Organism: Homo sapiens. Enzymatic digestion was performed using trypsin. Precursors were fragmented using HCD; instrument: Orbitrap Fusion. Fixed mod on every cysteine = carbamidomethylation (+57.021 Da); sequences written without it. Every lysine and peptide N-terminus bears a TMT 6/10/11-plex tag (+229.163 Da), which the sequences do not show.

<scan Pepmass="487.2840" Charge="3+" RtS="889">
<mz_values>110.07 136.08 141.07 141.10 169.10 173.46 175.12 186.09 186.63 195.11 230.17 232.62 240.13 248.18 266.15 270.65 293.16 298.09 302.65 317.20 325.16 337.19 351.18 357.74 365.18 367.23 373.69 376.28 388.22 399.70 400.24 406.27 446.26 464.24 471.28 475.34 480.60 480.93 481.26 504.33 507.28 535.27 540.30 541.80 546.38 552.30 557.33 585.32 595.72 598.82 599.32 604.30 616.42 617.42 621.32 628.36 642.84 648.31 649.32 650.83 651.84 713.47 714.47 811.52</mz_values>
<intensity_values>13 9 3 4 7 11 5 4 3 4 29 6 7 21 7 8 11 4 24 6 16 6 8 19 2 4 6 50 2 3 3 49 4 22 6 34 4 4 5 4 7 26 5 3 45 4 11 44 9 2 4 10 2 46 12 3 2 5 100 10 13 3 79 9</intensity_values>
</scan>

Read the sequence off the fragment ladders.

Precursor at m/z 487.2840 and 3+, hence neutral mass 1458.830 Da.

y-ion series, C-terminus onward, starting at 19.018 (water plus a proton):
y1 376.28: +357.26 = K(+229.16)
y2 475.34: +99.06 = V
y3 546.38: +71.04 = A
y4 617.42: +71.04 = A
y5 714.47: +97.05 = P
y6 811.52: +97.05 = P
What remains between the final y ion and the whole peptide (MH+)? 648.32 = a gap, not read here

b series, read from the N-terminus, starting from a proton (1.007):
b1 317.20: +316.19 = S with the terminal +229.16
b2 464.24: +147.04 = M(+15.99)
b3 535.27: +71.03 = A
b4 649.32: +114.05 = N

SM[Oxidation]ANPPAAVK matches; calculated mass 1458.827 Da.

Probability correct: 99%
Fragment annotation:
- y1, 376.28
- y2, 475.34
- y3, 546.38
- y4, 617.42
- y5, 714.47
- y5^2, 357.74
- y6, 811.52
- y6^2, 406.27
- b1, 317.20
- b2, 464.24
- b3, 535.27
- b4, 649.32
- b2-64, 400.24
- b3-64, 471.28
- b4-64, 585.32
- a3, 507.28
- a4, 621.32
- int PA-28, 141.10
- int PA, 169.10
- int AN, 186.09
- int PP, 195.11
- int PAA, 240.13
- int PPA, 266.15
- int PPAA, 337.19
- tag ion, 230.17